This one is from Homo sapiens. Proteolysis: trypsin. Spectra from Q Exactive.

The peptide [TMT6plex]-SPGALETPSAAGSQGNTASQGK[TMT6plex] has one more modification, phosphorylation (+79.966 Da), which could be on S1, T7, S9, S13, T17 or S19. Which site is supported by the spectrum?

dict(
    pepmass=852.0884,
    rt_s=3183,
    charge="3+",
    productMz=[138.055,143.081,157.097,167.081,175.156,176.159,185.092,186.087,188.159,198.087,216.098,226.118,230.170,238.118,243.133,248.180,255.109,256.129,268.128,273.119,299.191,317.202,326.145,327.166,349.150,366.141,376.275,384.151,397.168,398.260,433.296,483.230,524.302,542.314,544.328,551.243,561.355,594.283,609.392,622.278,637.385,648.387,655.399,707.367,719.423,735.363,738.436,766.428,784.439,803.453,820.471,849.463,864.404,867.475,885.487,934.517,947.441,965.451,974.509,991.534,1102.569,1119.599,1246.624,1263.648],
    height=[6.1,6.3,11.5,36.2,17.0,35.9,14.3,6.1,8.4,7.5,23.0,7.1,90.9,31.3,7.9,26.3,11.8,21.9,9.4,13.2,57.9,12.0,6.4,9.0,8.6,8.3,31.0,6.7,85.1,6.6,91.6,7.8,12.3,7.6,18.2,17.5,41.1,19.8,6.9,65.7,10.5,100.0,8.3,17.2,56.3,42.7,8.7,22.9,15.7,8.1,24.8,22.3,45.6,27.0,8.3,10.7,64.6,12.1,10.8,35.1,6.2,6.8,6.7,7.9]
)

The assignment to S1 agrees with b1 at 397.168, b4 at 622.278 and b6 at 864.404, while the assignment to T7 does not. ion(s): b1 at 397.168, b4 at 622.278 and b6 at 864.404 | fits: S1 | does not fit: S9. Ion evidence (b1 at 397.168, b4 at 622.278 and b6 at 864.404) fits S1, not S13. The modified site is S1, giving [TMT6plex]-S[Phospho]PGALETPSAAGSQGNTASQGK[TMT6plex].

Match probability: 99%
Fragment matches: y1 376.275, y2 433.296, y3 561.355, y4 648.387, y5 719.423, y6 820.471, y7 934.517, y8 991.534, y9 1119.599, y11 1263.648, b1 397.168, b3 551.243, b4 622.278, b5 735.363, b6 864.404, b7 965.451, y3-NH3 544.328, y8-NH3 974.509, y9-NH3 1102.569, y11-NH3 1246.624, b4-H3PO4 524.302, b5-H3PO4 637.385, b6-H3PO4 766.428, b7-H3PO4 867.475, b7-H2O 947.441, a4 594.283, a5 707.367, int(AA) 143.081, int(PS-CO) 157.097, int(PS-H2O) 167.081, int(PS) 185.092, int(QG) 186.087, int(SQ-H2O) 198.087, int(SQ) 216.098, int(PGA) 226.118, int(PSA-H2O) 238.118, int(LE) 243.133, int(GSQ-H2O) 255.109, int(PSA) 256.129, int(GSQ) 273.119, int(PSAA) 327.166, cleaved tag 230.170